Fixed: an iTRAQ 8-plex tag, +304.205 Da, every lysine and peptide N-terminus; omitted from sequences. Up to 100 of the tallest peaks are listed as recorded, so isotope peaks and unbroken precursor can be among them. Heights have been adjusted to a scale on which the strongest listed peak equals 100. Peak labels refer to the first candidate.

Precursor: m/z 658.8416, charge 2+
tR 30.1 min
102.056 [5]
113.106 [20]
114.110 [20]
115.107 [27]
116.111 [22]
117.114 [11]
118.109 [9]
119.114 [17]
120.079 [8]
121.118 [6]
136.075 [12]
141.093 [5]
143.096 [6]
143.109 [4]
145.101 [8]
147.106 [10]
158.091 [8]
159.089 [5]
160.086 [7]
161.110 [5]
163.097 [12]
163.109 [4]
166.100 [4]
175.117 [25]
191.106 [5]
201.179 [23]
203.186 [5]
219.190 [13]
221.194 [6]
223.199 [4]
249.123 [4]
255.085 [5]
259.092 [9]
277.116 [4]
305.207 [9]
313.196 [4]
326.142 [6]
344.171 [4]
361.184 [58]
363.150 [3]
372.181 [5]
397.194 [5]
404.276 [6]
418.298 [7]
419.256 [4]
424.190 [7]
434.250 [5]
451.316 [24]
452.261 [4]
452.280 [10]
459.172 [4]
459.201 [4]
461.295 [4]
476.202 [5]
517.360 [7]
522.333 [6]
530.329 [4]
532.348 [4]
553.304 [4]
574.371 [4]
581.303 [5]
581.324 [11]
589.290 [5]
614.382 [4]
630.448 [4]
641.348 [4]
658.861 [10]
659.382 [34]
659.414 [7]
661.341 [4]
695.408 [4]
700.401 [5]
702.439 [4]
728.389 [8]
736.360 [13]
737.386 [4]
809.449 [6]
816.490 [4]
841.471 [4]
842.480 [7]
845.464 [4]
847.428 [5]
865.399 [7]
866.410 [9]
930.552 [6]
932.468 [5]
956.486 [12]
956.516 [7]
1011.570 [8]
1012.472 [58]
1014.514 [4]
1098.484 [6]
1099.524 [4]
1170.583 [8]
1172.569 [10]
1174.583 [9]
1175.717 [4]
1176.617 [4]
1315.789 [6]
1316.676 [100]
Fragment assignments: y1 = 175.117 | y3 = 361.184 | y4 = 476.202 | y5 = 589.290 | y6 = 736.360 | y7 = 865.399 | b1 = 452.280 | b2 = 581.324 | b3 = 728.389 | b4 = 841.471 | b5 = 956.516 | y1-17 = 158.091 | a3 = 700.401 | precursor = 1316.676 | E immonium = 102.056 | tag reporter = 113.106 | tag reporter = 114.110 | tag reporter = 115.107 | tag reporter = 116.111 | tag reporter = 117.114 | tag reporter = 118.109 | tag reporter = 119.114 | tag reporter = 121.118
Best hit: FEFIDGER (99%)
Mods: only the fixed ones | Elemental formula: C53[13C]7H89N14[15N]O18 | Monoisotopic mass: 1315.6715 Da | From protein: Peptidase S9 (TEU_08125, A0A097QUZ4) | Location: 477-484 | Organism: Thermococcus eurythermalis | Measured neutral mass: 1315.669 Da | Stretches of unproven order: G6-E7

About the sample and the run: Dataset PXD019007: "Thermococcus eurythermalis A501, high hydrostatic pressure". Taxonomy: Thermococcus eurythermalis. Cells lysed in urea/thiourea/CHAPS, reduced, alkylated, acetone precipitated, trypsin digested, 8-plex iTRAQ labelled, pooled, SCX fractionated into 20 fractions; nano-LC C18 35 min gradient, TripleTOF 5600 IDA. Sample details: strain: A501; material: cells; medium: Thermococcales rich medium; genome: CP008887-CP008888. enzyme=trypsin. Measurements were performed with TripleTOF 5600 as the instrument.